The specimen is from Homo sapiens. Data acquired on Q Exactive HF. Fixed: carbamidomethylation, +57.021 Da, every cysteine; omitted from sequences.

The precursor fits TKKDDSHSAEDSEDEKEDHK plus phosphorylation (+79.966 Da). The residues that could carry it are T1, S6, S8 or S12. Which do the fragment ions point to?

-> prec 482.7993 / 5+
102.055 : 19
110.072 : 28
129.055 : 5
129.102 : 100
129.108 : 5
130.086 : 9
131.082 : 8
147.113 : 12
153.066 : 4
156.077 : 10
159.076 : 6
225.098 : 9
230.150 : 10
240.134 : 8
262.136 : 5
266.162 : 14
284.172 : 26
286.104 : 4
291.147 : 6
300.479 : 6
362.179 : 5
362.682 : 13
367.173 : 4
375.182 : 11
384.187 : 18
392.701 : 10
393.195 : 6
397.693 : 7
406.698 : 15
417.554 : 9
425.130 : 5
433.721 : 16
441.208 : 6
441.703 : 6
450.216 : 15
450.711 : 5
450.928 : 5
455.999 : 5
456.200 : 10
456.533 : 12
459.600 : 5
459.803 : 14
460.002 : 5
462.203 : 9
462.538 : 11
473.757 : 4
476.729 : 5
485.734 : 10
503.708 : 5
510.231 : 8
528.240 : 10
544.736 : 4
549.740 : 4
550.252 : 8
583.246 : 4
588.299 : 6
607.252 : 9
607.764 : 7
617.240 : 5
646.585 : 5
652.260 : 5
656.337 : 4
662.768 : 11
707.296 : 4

It sits on S12: TKKDDSHSAEDS(+79.97)EDEKEDHK. ion(s): b8+++ at 300.479, b8++ at 450.216 and b9++ at 485.734 | fits: S12 | does not fit: S8. S12 fits b7++ at 406.698, b8++ at 450.216 and b9++ at 485.734; the alternative, S6, fails to. The modification must be on S12, not on T1, to fit b2 at 230.150, b7++ at 406.698 and b8++ at 450.216.

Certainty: 0.98
Labelled peaks: [(129.102, "y1-H2O"), (110.072, "immonium H"), (284.172, "y2"), (102.055, "immonium E"), (384.187, "y6-H2O++"), (406.698, "b7++"), (450.216, "b8++"), (266.162, "y2-H2O"), (147.113, "y1"), (528.240, "y4"), (230.150, "b2"), (485.734, "b9++"), (607.252, "y10-H3PO4++"), (130.086, "y1-NH3"), (510.231, "y4-H2O"), (550.252, "b10++"), (607.764, "b11++"), (397.693, "b7-H2O++"), (441.703, "b8-NH3++"), (393.195, "y6++"), (441.208, "b8-H2O++"), (300.479, "b8+++"), (588.299, "b5"), (476.729, "b9-H2O++"), (450.711, "y7++"), (656.337, "y5"), (549.740, "y9-H3PO4++"), (367.173, "b10+++"), (707.296, "y12-H3PO4++")]